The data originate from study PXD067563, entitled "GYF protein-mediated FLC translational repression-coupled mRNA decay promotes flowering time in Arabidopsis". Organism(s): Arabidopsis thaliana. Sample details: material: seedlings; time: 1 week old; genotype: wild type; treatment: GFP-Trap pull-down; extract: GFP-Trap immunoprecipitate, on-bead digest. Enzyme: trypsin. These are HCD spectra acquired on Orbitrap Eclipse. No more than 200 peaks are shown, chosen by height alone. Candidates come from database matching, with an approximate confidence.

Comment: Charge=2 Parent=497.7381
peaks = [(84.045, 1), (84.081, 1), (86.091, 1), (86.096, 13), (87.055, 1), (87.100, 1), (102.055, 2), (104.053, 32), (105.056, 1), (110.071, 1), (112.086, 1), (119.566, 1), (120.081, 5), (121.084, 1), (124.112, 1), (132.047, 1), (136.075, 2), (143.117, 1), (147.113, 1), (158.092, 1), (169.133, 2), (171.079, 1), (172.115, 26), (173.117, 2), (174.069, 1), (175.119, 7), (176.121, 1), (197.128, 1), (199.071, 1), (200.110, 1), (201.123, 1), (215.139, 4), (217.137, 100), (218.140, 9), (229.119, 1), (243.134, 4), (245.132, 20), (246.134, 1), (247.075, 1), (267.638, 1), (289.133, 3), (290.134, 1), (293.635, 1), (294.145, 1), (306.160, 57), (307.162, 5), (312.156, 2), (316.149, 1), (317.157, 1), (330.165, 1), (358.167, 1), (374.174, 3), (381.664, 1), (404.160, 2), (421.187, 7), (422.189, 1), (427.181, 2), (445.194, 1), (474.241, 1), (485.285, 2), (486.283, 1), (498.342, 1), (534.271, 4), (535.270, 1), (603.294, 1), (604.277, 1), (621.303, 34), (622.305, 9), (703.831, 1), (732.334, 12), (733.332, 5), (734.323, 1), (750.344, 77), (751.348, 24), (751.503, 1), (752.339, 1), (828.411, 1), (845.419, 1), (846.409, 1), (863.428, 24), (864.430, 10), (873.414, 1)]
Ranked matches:
1) MLESLDMR: 99%
Molecular formula: C40H71N11O14S2 | Mass error: -0.7 ppm | Explained intensity: 89% | Bond coverage: 7 of 7
Ion assignments: 84.045 imm E-H2O, 86.096 imm L/I, 87.100 imm L/I isotope, 102.055 imm E, 104.053 imm M, 105.056 imm M isotope, 112.086 imm R-NH3, 158.092 y1-NH3, 175.119 y1, 176.121 y1 isotope, 201.123 internal-SL, 215.139 internal-LE-CO, 217.137 a2, 218.140 a2 isotope, 229.119 internal-LD, 243.134 internal-LE, 245.132 b2, 246.134 b2 isotope, 247.075 internal-DM, 267.638 y4++, 289.133 y2-NH3, 290.134 y2-NH3 isotope, 306.160 y2, 307.162 y2 isotope, 312.156 internal-LES-H2O, 316.149 internal-SLD, 330.165 internal-LES, 374.174 b3, 404.160 y3-NH3, 421.187 y3, 422.189 y3 isotope, 445.194 internal-ESLD, 534.271 y4, 535.270 y4 isotope, 603.294 y5-H2O, 604.277 y5-NH3, 621.303 y5, 622.305 y5 isotope, 732.334 y6-H2O, 733.332 y6-H2O isotope, 750.344 y6, 751.348 y6 isotope, 845.419 y7-H2O, 846.409 y7-NH3, 863.428 y7, 864.430 y7 isotope